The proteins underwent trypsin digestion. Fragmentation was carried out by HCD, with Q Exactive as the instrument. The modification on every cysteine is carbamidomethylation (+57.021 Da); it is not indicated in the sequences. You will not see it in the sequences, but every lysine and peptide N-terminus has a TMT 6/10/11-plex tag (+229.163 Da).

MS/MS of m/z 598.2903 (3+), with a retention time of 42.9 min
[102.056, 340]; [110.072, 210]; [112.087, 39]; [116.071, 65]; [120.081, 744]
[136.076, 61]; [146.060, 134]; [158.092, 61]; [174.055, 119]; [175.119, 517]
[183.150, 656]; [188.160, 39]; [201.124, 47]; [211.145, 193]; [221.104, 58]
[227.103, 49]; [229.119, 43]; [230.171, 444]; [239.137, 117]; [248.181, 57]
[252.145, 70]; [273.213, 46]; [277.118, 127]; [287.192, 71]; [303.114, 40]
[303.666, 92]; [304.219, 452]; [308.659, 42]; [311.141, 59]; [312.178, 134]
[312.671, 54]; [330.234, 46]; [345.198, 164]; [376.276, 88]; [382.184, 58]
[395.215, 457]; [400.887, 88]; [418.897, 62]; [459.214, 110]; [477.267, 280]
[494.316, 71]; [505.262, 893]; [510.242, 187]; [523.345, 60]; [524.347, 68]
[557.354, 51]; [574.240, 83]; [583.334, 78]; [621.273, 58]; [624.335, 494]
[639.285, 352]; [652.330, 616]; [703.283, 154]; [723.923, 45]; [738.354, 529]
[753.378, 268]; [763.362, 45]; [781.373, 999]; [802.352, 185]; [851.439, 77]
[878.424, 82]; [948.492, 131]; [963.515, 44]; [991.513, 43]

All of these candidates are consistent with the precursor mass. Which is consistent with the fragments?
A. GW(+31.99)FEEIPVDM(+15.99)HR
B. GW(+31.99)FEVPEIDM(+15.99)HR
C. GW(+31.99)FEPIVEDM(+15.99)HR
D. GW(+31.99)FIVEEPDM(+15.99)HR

C
Matches among the b and y ions: 8 for A, 8 for B, 12 for C and 7 for D.

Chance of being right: 90%
Peak labels:
102.06,E immonium
110.07,H immonium
112.09,R-NH3 immonium
120.08,F immonium
158.09,y1-NH3
175.12,y1
183.15,internal PI-CO
201.12,internal VE-CO
211.15,internal PI
227.10,internal EP
229.12,internal VE
230.17,whole tag
277.12,internal FE
287.19,b1
312.18,y2
395.22,y3-CH4SO
459.21,y3
477.27,a2
505.26,b2
510.24,y4-CH4SO
574.24,y4
624.34,a3
639.29,y5-CH4SO
652.33,b3
703.28,y5
738.35,y6-CH4SO
753.38,a4
763.36,b4-H2O
781.37,b4
802.35,y6
851.44,y7-CH4SO
878.42,b5
948.49,y8-CH4SO
963.52,a6
991.51,b6